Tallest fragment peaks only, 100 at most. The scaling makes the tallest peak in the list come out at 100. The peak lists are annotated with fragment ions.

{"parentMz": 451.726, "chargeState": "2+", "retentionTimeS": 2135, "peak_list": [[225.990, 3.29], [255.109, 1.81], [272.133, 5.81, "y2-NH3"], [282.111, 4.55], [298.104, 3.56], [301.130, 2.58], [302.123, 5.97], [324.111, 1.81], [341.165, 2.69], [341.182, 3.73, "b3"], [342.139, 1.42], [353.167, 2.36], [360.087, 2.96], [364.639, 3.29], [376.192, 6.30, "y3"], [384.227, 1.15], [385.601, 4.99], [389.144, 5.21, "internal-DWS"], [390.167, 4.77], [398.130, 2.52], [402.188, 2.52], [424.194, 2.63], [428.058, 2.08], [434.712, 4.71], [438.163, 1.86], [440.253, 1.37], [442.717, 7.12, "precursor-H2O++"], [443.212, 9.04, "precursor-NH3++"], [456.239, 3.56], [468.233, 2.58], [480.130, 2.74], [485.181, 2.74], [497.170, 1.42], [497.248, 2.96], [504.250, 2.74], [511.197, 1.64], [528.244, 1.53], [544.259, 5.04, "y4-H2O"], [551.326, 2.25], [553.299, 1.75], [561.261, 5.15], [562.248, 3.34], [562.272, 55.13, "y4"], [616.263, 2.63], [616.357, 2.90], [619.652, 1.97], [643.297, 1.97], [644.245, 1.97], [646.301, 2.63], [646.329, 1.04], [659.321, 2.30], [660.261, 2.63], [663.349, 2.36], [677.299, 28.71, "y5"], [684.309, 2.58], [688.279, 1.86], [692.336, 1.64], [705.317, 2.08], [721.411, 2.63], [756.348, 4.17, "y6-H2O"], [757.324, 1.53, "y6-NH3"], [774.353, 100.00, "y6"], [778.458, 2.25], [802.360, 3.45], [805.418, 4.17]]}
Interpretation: KPDWSNR
Assignment confidence: 95%
Formula: C39H59N13O12
Calculated mass: 901.4406 Da
Explained intensity: 62%
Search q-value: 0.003
Measured neutral mass: 901.437 Da
Cleavage: one end was not made by the enzyme
Order not shown by the fragments: S5-R7

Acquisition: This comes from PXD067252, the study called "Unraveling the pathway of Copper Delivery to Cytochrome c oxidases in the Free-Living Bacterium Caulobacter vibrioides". The sample analysed here came from Caulobacter vibrioides NA1000. Sample details: strain: NA1000; material: whole cells. Protease for the digest: trypsin. Note that the instrument was timsTOF Pro.